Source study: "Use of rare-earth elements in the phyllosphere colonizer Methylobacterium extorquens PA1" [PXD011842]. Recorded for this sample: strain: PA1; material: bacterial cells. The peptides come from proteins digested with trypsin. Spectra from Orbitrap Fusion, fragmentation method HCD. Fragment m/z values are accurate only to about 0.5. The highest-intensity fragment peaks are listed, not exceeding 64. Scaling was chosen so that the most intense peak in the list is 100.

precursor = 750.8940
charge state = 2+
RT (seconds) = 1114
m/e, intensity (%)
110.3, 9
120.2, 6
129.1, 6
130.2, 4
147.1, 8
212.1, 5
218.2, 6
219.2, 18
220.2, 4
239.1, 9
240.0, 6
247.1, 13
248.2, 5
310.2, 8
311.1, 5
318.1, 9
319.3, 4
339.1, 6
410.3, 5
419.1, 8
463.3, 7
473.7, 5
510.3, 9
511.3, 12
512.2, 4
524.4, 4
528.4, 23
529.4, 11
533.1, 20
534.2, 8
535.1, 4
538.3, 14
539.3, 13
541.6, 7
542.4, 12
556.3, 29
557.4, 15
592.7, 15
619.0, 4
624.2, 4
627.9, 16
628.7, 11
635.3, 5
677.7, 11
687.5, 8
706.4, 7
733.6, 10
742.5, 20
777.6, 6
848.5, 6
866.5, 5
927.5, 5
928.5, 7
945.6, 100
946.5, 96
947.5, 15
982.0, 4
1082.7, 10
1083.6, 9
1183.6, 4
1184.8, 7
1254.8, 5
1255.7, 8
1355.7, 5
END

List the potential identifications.
FVATHPAAATAGSTAK (99%)

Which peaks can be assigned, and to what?
945.6: y11
556.3: b5
528.4: a5
533.1: y12-H2O++
219.2: a2
627.9: y14++
592.7: y13++
538.3: b5-H2O
247.1: b2
677.7: y15++ or b15++
1082.7: y12
110.3: imm(H)
318.1: b3
419.1: b4
1255.7: a14
147.1: y1
463.3: y5
928.5: y11-NH3
129.1: y1-H2O
218.2: y2
1254.8: y14
866.5: b9
927.5: y11-H2O
1183.6: y13